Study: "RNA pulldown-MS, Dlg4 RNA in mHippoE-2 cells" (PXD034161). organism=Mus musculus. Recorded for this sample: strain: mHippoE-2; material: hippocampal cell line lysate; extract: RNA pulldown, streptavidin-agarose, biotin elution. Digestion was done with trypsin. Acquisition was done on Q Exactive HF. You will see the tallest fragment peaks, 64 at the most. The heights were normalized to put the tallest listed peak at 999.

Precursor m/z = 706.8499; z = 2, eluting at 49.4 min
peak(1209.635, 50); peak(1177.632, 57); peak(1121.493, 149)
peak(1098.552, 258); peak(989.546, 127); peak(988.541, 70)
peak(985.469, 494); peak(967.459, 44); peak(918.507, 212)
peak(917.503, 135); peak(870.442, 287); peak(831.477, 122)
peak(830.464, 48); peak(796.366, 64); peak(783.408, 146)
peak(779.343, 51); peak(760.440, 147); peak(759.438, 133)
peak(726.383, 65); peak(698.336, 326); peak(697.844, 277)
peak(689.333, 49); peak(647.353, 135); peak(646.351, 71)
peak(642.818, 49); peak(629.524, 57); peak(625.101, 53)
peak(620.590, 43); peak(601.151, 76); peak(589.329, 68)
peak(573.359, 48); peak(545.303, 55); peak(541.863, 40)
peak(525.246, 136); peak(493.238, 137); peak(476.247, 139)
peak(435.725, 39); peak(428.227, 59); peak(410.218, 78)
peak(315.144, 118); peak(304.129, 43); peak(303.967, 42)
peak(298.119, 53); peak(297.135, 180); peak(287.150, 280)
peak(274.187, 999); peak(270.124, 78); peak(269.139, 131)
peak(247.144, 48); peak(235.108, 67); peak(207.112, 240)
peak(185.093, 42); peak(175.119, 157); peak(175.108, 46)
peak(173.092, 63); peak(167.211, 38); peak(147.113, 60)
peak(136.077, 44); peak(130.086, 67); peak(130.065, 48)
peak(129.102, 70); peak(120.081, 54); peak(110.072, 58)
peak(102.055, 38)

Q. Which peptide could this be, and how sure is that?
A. QWLN[Deamidated]SGHISDVR
Assignment confidence: secure

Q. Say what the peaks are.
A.
| m/z | ion |
|---|---|
| 110.072 | imm H |
| 175.119 | y1 |
| 274.187 | y2 |
| 287.150 | a2 |
| 297.135 | b2-H2O |
| 298.119 | b2-NH3 |
| 315.144 | b2 |
| 410.218 | b3-H2O |
| 428.227 | b3 |
| 435.725 | y8^2+ |
| 476.247 | y4 |
| 493.238 | y9^2+ |
| 525.246 | b4-H2O |
| 589.329 | y5 |
| 642.818 | y11^2+ |
| 697.844 | parent-H2O^2+ |
| 698.336 | parent-NH3^2+ |
| 726.383 | y6 |
| 783.408 | y7 |
| 870.442 | y8 |
| 967.459 | y9-H2O |
| 985.469 | y9 |
| 1098.552 | y10 |
| 1121.493 | b10-H2O |